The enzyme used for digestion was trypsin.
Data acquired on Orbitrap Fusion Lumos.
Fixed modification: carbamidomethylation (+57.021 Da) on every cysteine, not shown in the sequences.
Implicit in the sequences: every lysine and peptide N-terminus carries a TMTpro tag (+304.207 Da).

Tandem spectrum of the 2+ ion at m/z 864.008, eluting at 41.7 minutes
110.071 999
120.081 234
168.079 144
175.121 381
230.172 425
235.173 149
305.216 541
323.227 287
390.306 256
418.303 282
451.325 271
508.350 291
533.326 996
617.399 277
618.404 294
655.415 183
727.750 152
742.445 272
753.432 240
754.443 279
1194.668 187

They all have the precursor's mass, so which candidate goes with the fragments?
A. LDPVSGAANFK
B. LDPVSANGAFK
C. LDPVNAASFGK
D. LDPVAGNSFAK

C, that is, LDPVNAASFGK.

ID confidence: 0.99
Fragment ions: y1 (451.325), y2 (508.350), y3 (655.415), y4 (742.445), y9 (1194.668), b1 (418.303), b2 (533.326), a1 (390.306), immonium F (120.081), intact tag (305.216)